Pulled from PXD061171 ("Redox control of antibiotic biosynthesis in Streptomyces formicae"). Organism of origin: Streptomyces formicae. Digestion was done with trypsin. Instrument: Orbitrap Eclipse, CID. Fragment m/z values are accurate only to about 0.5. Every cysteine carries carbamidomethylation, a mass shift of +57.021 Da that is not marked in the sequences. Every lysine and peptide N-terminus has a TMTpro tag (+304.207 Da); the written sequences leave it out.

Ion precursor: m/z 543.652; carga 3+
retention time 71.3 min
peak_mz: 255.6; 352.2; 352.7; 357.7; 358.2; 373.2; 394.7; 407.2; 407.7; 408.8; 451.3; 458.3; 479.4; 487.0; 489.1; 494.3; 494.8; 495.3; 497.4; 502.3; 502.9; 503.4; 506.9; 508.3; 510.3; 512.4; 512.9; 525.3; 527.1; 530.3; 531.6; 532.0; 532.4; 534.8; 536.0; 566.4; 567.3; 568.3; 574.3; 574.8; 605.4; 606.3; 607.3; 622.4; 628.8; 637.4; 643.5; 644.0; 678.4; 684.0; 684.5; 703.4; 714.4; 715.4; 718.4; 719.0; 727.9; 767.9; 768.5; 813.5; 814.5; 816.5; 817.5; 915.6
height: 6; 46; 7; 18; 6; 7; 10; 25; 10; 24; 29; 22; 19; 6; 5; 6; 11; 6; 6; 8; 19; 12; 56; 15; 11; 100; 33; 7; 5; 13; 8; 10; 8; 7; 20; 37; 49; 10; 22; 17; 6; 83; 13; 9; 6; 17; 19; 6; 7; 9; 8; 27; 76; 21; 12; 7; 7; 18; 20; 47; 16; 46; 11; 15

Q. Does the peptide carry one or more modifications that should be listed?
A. No.

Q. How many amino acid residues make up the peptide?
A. Residues: 12.

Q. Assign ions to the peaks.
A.
373.2 → y3
510.3 → y4
255.6 → y4++
567.3 → y5
714.4 → y6
357.7 → y6++
813.5 → y7
407.2 → y7++
512.4 → y9++
606.3 → b3
703.4 → b4
352.2 → b4++
816.5 → b5
915.6 → b6
458.3 → b6++
532.0 → b7++
628.8 → b9++
678.4 → b10++
727.9 → b11++
719.0 → b11-H2O++
568.3 → y5 M+1
607.3 → b3 M+1
715.4 → y6 M+1
814.5 → y7 M+1
817.5 → b5 M+1

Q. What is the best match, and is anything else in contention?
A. VSDPIVFGHVVR
ID confidence: confident, 99%

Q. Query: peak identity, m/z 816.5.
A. At m/z 816.5 the ion is b5, which denotes the first 5 residues (VSDPI), charge 1+.

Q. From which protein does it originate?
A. Isocitrate dehydrogenase [NADP] (J4032_23620, A0ABY3WN71), residues 261 to 272 (shared; other genes: 1).

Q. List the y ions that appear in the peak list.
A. y3, y4, y5, y6, y7 and y9.

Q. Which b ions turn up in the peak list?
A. b3, b4, b5, b6, b7, b9, b10 and b11.